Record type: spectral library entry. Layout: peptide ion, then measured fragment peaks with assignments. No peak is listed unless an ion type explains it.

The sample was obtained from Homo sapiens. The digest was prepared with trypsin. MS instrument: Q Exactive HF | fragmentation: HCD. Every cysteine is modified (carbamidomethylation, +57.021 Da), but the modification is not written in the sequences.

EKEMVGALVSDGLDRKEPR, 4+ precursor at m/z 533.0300
175.118 91 y(1)
240.135 61 b(2)-H2O
255.145 42 y(2)-NH3
272.171 552 y(2)
343.207 104 y(5)++
485.775 401 y(8)++
500.219 65 b(4)-H2O
543.289 183 y(9)++
577.800 91 y(10)-H2O++
578.291 49 y(10)-NH3++
586.804 999 y(10)++
627.831 61 y(11)-NH3++
636.339 783 y(11)++
652.334 63 b(18)+++
692.876 184 y(12)++
745.351 168 b(7)
756.909 69 y(14)++
757.406 118 y(14)++ isotope
840.425 121 b(8)-H2O
858.437 142 b(8)
Estimated probability: 99%

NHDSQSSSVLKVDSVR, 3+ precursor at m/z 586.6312
175.119 244 y(1)
235.082 389 b(2)-NH3
252.109 570 b(2)
352.208 265 y(6)++
361.219 351 y(3)
367.139 123 b(3)
408.751 136 y(7)++
476.247 380 y(4)
548.616 339 y(15)+++
575.313 999 y(5)
580.956 368 precursor-NH3+++
588.831 134 y(11)++
696.376 258 y(13)++
703.410 822 y(6)
753.894 577 y(14)++
816.495 628 y(7)
825.319 250 b(8)-H2O
843.325 200 b(8)
915.562 124 y(8)
924.380 149 b(9)-H2O
925.373 167 b(9)-NH3
942.393 127 b(9)
1176.654 132 y(11)
Estimated probability: 99%

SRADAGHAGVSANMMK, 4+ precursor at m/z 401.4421
129.103 179 y(1)-H2O
130.087 140 y(1)-NH3
131.081 64 int SA-CO
147.113 208 y(1)
159.076 24 int SA
186.087 33 int AN
218.097 65 int NM-CO
227.113 34 b(2)-NH3
246.091 68 int NM
260.142 26 y(2)-H2O
266.125 24 int AGH
278.154 225 y(2)
348.165 502 b(7)++
377.131 28 int NMM
383.683 349 b(8)++
403.185 38 b(9)-H2O++
409.195 126 y(3)
412.194 999 b(9)++
430.205 117 b(4)
461.728 251 b(10)++
496.239 484 b(11)-H2O++
501.240 25 b(5)
505.244 170 b(11)++
506.207 132 y(4)-NH3
523.238 190 y(4)
531.758 52 b(12)-H2O++
540.761 30 b(12)++
558.263 217 b(6)
577.248 90 y(5)-NH3
594.275 56 y(5)
597.784 36 b(13)++
664.278 40 y(6)-NH3
681.307 20 y(6)
695.323 102 b(7)
823.380 37 b(9)
Estimated probability: 99%